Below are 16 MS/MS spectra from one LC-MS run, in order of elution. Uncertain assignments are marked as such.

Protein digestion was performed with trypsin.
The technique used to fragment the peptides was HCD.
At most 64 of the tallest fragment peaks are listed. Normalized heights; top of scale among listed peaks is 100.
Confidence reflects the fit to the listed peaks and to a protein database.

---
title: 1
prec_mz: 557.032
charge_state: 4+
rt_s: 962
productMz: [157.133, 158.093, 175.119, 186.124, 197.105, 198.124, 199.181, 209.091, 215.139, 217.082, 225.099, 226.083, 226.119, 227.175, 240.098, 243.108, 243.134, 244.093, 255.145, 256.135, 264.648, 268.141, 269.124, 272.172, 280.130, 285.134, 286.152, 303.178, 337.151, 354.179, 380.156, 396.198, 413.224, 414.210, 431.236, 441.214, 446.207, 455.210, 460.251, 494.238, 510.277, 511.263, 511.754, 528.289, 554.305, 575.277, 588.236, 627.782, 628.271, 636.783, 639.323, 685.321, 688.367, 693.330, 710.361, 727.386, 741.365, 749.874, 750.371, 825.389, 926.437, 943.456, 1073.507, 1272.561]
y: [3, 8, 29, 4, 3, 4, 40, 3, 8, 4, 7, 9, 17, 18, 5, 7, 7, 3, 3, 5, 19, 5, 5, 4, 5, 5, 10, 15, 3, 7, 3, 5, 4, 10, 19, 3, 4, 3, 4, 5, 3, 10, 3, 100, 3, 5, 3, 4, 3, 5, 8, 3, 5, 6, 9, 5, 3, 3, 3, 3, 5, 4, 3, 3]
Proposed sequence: ILENQK(+57.02)QSHFTDAQPQQR [doubtful, 15%]; ILENQKQSH(+57.02)FTDAQPQQR [doubtful, 10%]; ILE(+57.02)NQKQSHFTDAQPQQR [doubtful, 5%]; (+57.02)-ILENQKQSHFTDAQPQQR [doubtful, 5%]
Identified fragments for the first candidate: 158.093 y1-NH3+, 175.119 y1+, 197.105 internal-SH-CO, 198.124 internal-QP-CO, 199.181 a2+, 215.139 internal-LE-CO, 217.082 internal-TD, 225.099 internal-SH, 226.083 internal-EN-H2O, 226.119 internal-QP, 227.175 b2+, 243.108 internal-NQ, 243.134 internal-LE, 244.093 internal-EN, 256.135 y4-NH3++, 264.648 y4++, 285.134 internal-HF, 286.152 y2-NH3+, 303.178 y2+, 354.179 internal-QPQ, 413.224 y3-H2O+, 414.210 y3-NH3+, 431.236 y3+, 510.277 y4-H2O+, 511.263 y4-NH3+, 528.289 y4+, 639.323 y5-NH3+, 710.361 y6-NH3+, 727.386 y6+, 749.874 b12++, 750.371 b12++ M+1, 825.389 y7-NH3+, 926.437 y8-NH3+, 943.456 y8+, 1073.507 y9-NH3+

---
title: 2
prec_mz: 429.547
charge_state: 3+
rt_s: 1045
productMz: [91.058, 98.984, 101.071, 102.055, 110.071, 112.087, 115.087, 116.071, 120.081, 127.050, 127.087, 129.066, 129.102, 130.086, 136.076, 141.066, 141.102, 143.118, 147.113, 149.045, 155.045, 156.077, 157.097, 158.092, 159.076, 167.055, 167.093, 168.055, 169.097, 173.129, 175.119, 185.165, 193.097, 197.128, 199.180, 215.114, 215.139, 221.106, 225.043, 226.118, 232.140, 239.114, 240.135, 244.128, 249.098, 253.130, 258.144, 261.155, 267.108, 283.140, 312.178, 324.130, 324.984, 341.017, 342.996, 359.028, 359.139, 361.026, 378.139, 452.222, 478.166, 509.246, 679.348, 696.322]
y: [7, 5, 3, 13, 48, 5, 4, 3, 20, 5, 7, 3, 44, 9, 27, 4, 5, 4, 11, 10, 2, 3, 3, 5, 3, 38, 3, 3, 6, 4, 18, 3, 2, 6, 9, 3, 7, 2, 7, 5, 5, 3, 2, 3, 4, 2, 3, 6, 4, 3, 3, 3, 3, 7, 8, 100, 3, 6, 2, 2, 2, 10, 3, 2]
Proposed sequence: GNGEHLAVGGYGR [tentative, 60%]
Identified fragments: 102.055 imm E, 110.071 imm H, 112.087 imm R-NH3, 136.076 imm Y, 155.045 b2-NH3+, 158.092 y1-NH3+, 175.119 y1+, 215.114 y2-NH3+, 232.140 y2+, 324.130 internal-GEH, 452.222 y4+, 478.166 b5-NH3+, 509.246 y5+, 679.348 y7+

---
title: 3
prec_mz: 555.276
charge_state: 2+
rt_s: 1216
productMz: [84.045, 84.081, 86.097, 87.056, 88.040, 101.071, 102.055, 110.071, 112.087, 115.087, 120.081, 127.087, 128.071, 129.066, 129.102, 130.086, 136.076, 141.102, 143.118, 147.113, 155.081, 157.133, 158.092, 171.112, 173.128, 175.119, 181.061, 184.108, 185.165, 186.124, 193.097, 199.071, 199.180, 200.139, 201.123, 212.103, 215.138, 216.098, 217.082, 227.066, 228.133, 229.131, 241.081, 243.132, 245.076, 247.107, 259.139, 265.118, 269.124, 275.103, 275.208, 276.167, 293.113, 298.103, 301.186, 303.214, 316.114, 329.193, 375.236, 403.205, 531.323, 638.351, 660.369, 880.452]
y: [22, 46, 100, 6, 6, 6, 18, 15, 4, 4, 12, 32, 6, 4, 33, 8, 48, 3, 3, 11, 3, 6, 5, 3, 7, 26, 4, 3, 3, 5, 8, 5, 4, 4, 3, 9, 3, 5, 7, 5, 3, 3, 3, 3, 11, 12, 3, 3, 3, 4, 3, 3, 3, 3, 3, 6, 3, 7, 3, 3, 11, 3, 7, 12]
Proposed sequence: not identified

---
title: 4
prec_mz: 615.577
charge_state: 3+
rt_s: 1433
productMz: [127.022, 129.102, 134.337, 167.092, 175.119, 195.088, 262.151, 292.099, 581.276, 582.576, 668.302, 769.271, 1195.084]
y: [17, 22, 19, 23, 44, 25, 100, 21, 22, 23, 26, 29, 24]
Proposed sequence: HGDEDTNNM(+15.99)FSGFDSR [fairly confident, 90%]
Identified fragments: 167.092 a2+, 175.119 y1+, 195.088 b2+, 262.151 y2+, 581.276 y5+, 668.302 y6+, 769.271 b7+

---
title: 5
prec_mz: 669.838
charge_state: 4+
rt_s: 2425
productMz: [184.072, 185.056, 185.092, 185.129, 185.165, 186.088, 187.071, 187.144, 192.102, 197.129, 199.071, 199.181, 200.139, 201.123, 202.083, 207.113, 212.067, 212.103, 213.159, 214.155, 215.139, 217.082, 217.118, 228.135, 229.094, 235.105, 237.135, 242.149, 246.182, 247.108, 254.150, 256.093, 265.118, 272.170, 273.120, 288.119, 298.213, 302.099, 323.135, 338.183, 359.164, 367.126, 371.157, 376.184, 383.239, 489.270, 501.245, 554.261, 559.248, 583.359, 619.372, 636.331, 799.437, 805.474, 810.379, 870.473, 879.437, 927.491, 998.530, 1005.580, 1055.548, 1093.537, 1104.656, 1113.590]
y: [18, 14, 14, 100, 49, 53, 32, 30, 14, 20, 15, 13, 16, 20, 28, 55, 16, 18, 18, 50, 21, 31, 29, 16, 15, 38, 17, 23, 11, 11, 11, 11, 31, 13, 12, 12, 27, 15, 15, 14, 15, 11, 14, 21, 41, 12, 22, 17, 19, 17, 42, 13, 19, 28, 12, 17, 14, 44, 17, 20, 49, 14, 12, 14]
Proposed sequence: ANSEATLGTYK(+43.01)GASNLGAGASESLHVK [doubtful, 30%]
Identified fragments: 186.088 b2+, 246.182 y2+, 256.093 b3-NH3+, 273.120 b3+, 383.239 y3+, 583.359 y5+, 799.437 y7+, 870.473 y8+, 927.491 y9+, 998.530 y10+, 1055.548 y11+

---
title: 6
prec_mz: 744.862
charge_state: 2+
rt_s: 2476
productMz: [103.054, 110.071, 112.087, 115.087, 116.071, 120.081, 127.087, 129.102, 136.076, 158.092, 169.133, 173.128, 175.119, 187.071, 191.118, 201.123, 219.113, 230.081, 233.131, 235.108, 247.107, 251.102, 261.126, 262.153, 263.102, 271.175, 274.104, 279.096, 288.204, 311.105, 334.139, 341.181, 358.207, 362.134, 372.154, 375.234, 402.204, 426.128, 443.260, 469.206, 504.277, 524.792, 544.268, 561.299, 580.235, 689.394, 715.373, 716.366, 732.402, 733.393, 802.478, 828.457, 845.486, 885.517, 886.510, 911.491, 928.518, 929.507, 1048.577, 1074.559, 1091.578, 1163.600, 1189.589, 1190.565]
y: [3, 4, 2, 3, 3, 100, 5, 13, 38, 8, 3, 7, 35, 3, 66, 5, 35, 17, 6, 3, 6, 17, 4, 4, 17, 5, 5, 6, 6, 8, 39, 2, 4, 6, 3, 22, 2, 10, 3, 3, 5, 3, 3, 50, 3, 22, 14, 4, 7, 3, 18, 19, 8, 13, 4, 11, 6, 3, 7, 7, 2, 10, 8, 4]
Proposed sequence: AFDYM(+15.99)LK(+43.01)GESIR [fairly confident, 90%]
Identified fragments: 112.087 imm R-NH3, 120.081 imm F, 136.076 imm Y, 158.092 y1-NH3+, 173.128 internal-SI-CO, 175.119 y1+, 187.071 internal-GE, 191.118 a2+, 201.123 internal-SI, 219.113 b2+, 233.131 internal-M(+15.99)L-CO, 235.108 internal-FD-CO, 251.102 internal-DY-CO, 261.126 internal-M(+15.99)L, 263.102 internal-FD, 271.175 y2-NH3+, 274.104 internal-GES, 279.096 internal-DY, 288.204 y2+, 311.105 internal-YM(+15.99), 334.139 b3+, 358.207 y3-NH3+, 375.234 y3+, 504.277 y4+, 544.268 y5-NH3+, 561.299 y5+, 715.373 y6-NH3+, 732.402 y6+, 828.457 y7-NH3+, 845.486 y7+, 928.518 y8-CH4SO+, 1091.578 y9-CH4SO+

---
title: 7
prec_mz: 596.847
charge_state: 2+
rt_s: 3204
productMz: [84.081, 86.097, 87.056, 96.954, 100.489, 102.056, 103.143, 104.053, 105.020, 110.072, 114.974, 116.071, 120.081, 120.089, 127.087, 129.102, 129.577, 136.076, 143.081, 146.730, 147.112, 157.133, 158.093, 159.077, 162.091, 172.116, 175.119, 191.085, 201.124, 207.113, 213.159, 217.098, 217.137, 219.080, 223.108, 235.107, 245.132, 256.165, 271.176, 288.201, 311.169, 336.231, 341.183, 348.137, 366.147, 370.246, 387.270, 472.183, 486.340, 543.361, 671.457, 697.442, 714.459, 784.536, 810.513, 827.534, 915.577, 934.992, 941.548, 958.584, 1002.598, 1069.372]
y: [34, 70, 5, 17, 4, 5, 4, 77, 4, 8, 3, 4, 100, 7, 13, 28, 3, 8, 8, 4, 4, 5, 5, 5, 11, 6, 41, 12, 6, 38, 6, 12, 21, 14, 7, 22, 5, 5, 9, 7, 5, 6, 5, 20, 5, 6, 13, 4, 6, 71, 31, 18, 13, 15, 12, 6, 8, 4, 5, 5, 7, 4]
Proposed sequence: FSMLK(+43.01)GVVLR [fairly confident, 90%]
Identified fragments: 86.097 imm L/I, 104.053 imm M, 120.081 imm F, 158.093 y1-NH3+, 175.119 y1+, 191.085 internal-SM-CO, 207.113 a2+, 213.159 internal-VL, 217.098 b2-H2O+, 217.137 internal-ML-CO, 219.080 internal-SM, 235.107 b2+, 245.132 internal-ML, 256.165 internal-GVV, 271.176 y2-NH3+, 288.201 y2+, 348.137 b3-H2O+, 366.147 b3+, 370.246 y3-NH3+, 387.270 y3+, 486.340 y4+, 543.361 y5+, 714.459 y6+, 810.513 y7-NH3+, 958.584 y8+

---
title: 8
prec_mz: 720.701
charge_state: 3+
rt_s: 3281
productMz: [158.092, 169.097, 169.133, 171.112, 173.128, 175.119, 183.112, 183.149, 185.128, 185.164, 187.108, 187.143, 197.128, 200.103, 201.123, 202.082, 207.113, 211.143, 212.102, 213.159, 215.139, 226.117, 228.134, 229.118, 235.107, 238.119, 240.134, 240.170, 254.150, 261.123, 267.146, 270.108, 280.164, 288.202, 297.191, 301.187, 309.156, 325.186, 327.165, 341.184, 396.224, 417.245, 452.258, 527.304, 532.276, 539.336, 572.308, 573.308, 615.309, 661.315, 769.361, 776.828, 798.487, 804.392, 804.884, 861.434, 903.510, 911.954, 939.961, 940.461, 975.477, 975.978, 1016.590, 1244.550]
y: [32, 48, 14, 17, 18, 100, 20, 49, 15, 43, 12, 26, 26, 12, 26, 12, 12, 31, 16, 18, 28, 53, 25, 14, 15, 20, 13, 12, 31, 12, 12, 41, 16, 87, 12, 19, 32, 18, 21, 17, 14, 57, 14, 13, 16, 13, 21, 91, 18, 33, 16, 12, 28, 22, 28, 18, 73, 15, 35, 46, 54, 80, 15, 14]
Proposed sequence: LPAGTIAYLVNRDDEDELR [fairly confident, 90%]
Identified fragments: 158.092 y1-NH3+, 175.119 y1+, 183.149 a2+, 211.143 b2+, 226.117 internal-PAG, 288.202 y2+, 327.165 internal-PAGT, 417.245 y3+, 532.276 y4+, 661.315 y5+, 804.392 y13++, 939.961 y16++, 940.461 y16++ M+1, 975.477 y17++, 975.978 y17++ M+1

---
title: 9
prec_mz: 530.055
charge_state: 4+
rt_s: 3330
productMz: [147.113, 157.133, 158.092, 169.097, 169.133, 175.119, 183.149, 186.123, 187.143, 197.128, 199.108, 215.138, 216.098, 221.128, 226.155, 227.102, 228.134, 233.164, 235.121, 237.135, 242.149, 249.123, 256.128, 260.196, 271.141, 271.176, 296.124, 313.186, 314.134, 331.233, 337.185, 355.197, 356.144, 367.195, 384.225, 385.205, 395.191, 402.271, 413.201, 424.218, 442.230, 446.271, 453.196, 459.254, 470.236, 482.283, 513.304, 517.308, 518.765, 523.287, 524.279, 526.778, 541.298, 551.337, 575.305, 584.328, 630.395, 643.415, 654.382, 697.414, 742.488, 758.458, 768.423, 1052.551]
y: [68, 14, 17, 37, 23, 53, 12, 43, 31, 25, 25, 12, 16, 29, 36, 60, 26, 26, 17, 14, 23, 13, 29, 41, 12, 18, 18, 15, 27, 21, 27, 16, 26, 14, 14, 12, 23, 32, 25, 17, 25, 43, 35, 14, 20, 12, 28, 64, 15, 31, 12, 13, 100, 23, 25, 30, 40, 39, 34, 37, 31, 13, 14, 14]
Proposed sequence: KPESVLNTFSSK(+57.02)VLQAALK [leaning, 70%]
Identified fragments: 147.113 y1+, 169.097 b3-H2O++, 226.155 b2+, 260.196 y2+, 271.141 internal-QAA, 296.124 internal-PES-H2O, 313.186 internal-LQA, 314.134 internal-PES, 331.233 y3+, 337.185 b3-H2O+, 355.197 b3+, 384.225 internal-LQAA, 402.271 y4+, 413.201 internal-PESV, 424.218 b4-H2O+, 442.230 b4+, 459.254 internal-SSK(+57.02)V, 513.304 y5-NH3+, 523.287 b5-H2O+, 541.298 b5+, 551.337 y10++, 643.415 y6+, 654.382 b6+, 742.488 y7+, 768.423 b7+

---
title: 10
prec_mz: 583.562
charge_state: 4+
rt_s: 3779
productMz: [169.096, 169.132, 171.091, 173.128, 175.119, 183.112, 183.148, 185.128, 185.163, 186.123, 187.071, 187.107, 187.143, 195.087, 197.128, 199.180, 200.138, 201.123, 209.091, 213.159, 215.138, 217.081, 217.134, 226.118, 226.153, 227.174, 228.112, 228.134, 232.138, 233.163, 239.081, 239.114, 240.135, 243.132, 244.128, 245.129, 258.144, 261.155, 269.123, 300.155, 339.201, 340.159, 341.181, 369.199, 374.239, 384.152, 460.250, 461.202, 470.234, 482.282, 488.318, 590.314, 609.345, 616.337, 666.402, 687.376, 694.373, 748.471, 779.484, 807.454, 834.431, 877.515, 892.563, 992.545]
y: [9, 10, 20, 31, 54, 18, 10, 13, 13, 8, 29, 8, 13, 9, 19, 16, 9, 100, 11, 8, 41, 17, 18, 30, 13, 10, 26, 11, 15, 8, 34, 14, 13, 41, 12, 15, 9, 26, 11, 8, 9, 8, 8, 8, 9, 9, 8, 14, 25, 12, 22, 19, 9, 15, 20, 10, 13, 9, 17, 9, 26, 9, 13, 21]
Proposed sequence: GELELEKFITHTVPFSEINK [fairly confident, 90%]
Identified fragments: 187.071 b2+, 244.128 y2-NH3+, 261.155 y2+, 300.155 b3+, 369.199 y6++, 374.239 y3+, 590.314 y5+, 834.431 y7+

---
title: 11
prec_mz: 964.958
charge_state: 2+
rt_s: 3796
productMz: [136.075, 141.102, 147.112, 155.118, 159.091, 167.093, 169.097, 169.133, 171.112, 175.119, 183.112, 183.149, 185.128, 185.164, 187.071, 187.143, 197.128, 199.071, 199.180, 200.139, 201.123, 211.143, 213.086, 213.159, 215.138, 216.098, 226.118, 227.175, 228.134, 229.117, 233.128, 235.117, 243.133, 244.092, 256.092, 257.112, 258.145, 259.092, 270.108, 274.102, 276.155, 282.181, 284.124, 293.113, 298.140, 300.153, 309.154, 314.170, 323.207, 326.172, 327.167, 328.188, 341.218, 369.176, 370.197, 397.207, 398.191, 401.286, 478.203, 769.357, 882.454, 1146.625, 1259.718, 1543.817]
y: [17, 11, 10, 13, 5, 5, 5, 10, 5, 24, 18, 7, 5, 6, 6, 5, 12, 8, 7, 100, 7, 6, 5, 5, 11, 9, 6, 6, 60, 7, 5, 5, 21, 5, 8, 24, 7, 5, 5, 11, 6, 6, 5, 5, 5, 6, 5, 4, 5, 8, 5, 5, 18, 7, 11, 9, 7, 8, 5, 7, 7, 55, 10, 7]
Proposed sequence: NILE(+14.02)ASFNTDYEEIEK [doubtful, 10%]; NILEASFNTDYEE(+14.02)IEK [doubtful, 10%]; NILEASFNTDYE(+14.02)EIEK [doubtful, 10%]
Identified fragments for the first candidate: 136.075 imm Y, 147.112 y1+, 200.139 a2+, 228.134 b2+, 258.145 y2-H2O+, 276.155 y2+, 323.207 b3-H2O+, 328.188 internal-LE(+14.02)A, 341.218 b3+

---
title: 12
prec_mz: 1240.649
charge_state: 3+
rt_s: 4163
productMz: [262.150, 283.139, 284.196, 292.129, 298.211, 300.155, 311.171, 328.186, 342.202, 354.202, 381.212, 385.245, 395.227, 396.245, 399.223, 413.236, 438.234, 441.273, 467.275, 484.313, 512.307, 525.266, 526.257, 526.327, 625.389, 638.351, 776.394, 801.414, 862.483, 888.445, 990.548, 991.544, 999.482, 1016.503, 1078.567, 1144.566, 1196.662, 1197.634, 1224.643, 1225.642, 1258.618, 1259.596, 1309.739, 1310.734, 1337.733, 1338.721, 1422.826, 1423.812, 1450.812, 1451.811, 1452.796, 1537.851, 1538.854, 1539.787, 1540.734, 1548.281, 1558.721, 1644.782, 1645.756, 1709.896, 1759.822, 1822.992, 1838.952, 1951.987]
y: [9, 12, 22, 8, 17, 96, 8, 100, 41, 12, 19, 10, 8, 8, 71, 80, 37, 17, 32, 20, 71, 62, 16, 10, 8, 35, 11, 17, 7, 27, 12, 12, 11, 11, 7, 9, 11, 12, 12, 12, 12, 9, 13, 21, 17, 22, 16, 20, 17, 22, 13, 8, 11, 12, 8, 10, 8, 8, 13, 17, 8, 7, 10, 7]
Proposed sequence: VLDLAIPVNRPGQLQSFLLSGNQN(+0.98)QQSYLSGFSK [doubtful, 35%]; VLDLAIPVNRPGQLQSFLLSGN(+0.98)QNQQSYLSGFSK [doubtful, 30%]; VLDLAIPVNRPGQLQSFLLSGNQ(+0.98)NQQSYLSGFSK [doubtful, 20%]
Identified fragments for the first candidate: 283.139 internal-PGQ, 292.129 internal-SGF, 298.211 internal-LAI, 300.155 internal-DLA, 311.171 internal-PVN, 328.186 b3+, 342.202 internal-LDL, 381.212 y3+, 413.236 internal-LDLA, 438.234 y4+, 441.273 b4+, 467.275 internal-PVNR, 484.313 a5+, 512.307 b5+, 525.266 y5+, 625.389 b6+, 638.351 y6+, 801.414 y7+, 888.445 y8+, 999.482 y9-NH3+, 1016.503 y9+, 1144.566 y10+, 1259.596 y11+, 1548.281 y28++, 1558.721 y14+, 1645.756 y15+

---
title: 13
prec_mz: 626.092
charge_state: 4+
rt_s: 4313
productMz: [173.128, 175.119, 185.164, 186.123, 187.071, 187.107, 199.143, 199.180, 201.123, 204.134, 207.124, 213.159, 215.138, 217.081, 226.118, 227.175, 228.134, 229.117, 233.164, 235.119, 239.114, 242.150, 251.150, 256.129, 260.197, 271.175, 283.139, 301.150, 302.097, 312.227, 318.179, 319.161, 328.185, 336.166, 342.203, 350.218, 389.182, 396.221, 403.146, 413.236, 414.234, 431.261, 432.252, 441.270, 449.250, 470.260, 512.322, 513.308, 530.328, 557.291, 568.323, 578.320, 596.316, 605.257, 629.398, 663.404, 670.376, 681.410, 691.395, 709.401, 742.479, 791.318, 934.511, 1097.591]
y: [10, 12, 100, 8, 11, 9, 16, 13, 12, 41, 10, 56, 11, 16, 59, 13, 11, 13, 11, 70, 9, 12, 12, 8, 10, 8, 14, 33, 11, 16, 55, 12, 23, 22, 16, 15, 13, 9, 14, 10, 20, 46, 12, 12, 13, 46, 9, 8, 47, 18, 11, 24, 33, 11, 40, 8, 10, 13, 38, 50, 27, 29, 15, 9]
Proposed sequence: PHTLFLPQYTDADFILVVLNGK [confident, 99%]
Identified fragments: 185.164 internal-LV-CO, 186.123 y2-H2O+, 187.071 internal-DA, 187.107 y2-NH3+, 199.143 internal-VV, 199.180 internal-IL-CO, 204.134 y2+, 207.124 a2+, 213.159 internal-LV, 215.138 internal-TL, 217.081 internal-TD, 226.118 internal-PQ, 227.175 internal-IL, 228.134 internal-LN, 235.119 b2+, 239.114 internal-HT, 301.150 y3-NH3+, 302.097 internal-DAD, 312.227 internal-LVV, 318.179 y3+, 336.166 b3+, 389.182 internal-PQY, 403.146 internal-TDAD, 414.234 y4-NH3+, 431.261 y4+, 449.250 b4+, 513.308 y5-NH3+, 530.328 y5+, 568.323 a5+, 596.316 b5+, 605.257 internal-PQYTD, 629.398 y6+, 681.410 a6+, 691.395 b6-H2O+, 709.401 b6+, 742.479 y7+, 934.511 b8+

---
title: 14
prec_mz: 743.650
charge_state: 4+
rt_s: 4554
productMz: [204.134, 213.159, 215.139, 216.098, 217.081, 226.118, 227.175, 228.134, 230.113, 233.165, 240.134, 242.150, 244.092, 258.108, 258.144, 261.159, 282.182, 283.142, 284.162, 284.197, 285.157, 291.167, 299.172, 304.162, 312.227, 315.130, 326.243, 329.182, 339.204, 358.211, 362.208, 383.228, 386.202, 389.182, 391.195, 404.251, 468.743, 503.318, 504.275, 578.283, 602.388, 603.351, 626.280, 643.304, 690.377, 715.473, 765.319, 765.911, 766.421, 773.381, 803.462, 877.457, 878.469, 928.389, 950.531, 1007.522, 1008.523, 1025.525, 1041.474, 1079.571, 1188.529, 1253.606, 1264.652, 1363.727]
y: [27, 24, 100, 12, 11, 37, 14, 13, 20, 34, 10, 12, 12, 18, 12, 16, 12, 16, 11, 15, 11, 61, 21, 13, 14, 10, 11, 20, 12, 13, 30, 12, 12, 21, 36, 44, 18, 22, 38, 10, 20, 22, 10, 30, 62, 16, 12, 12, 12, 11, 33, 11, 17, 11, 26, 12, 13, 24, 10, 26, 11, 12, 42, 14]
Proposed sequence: SLQENAPTLAVVGVTGAVGQEFLSVLSER [fairly confident, 90%]
Identified fragments: 228.134 internal-GAV, 230.113 internal-TGA, 240.134 internal-GVT-H2O, 258.144 internal-GVT, 283.142 internal-NAP, 284.197 internal-LAV, 285.157 internal-VGQ, 304.162 y2+, 315.130 internal-ENA, 329.182 b3+, 383.228 internal-APTL, 391.195 y3+, 504.275 y4+, 603.351 y5+, 626.280 b6-NH3+, 643.304 b6+, 690.377 y6+, 803.462 y7+, 950.531 y8+, 1007.522 b10-H2O+, 1008.523 b10-H2O+ M+1, 1025.525 b10+, 1079.571 y9+, 1264.652 y11+, 1363.727 y12+

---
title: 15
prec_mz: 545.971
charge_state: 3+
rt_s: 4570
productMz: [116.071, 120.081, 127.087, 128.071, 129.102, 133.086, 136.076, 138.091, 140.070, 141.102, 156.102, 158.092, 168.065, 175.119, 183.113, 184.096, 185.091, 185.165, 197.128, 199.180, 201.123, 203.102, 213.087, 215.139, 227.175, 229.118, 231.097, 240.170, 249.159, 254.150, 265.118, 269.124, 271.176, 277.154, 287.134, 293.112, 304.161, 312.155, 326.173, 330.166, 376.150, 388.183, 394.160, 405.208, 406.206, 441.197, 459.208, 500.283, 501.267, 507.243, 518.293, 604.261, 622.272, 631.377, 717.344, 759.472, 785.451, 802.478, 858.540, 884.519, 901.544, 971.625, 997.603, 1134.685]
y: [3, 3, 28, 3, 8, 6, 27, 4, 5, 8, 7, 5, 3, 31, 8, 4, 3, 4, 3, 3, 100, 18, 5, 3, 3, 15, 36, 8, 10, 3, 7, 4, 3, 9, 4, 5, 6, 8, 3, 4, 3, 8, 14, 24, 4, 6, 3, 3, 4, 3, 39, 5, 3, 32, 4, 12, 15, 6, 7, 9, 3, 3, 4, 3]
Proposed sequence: DLTEYLVK(+43.01)ILTER [fairly confident, 90%]
Identified fragments: 136.076 imm Y, 158.092 y1-NH3+, 175.119 y1+, 197.128 internal-LT-H2O, 199.180 internal-IL-CO, 201.123 a2+, 203.102 internal-TE-CO, 213.087 internal-TE-H2O, 215.139 internal-LT, 227.175 internal-IL, 229.118 b2+, 231.097 internal-TE, 249.159 internal-YL-CO, 265.118 internal-EY-CO, 271.176 internal-VK(+43.01), 277.154 internal-YL, 287.134 y2-NH3+, 293.112 internal-EY, 304.161 y2+, 312.155 b3-H2O+, 330.166 b3+, 376.150 internal-TEY-H2O, 388.183 y3-NH3+, 394.160 internal-TEY, 405.208 y3+, 441.197 b4-H2O+, 459.208 b4+, 500.283 y4-H2O+, 501.267 y4-NH3+, 507.243 internal-LTEY, 518.293 y4+, 604.261 b5-H2O+, 622.272 b5+, 631.377 y5+, 717.344 b6-H2O+, 785.451 y6-NH3+, 802.478 y6+, 884.519 y7-NH3+, 901.544 y7+, 997.603 y8-NH3+

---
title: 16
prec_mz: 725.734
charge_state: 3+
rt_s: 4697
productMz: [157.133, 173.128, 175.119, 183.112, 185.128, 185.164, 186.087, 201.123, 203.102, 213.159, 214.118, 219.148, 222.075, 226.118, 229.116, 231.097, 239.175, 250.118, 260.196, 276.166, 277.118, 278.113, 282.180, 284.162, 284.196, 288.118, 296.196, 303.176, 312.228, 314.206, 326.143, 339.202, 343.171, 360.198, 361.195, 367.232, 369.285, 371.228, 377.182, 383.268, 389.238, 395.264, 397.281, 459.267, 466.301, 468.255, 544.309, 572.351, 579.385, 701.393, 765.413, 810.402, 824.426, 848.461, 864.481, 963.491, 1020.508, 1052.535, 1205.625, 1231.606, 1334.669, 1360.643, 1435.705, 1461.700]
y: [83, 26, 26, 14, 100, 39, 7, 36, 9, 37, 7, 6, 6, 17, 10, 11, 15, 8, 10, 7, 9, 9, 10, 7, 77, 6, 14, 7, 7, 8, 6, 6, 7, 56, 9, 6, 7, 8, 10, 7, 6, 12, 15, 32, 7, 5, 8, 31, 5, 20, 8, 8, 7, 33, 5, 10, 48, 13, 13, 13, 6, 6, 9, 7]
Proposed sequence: AIVIVTVNEGKGDFELVSQR with an M+1 precursor [tentative, 60%]
Identified fragments: 157.133 a2+, 175.119 y1+, 185.128 b2+, 284.196 b3+, 296.196 internal-IVT-H2O, 303.176 y2+, 312.228 internal-VIV, 314.206 internal-IVT, 369.285 a4+, 397.281 b4+, 579.385 b6-H2O+, 1461.700 y13-NH3+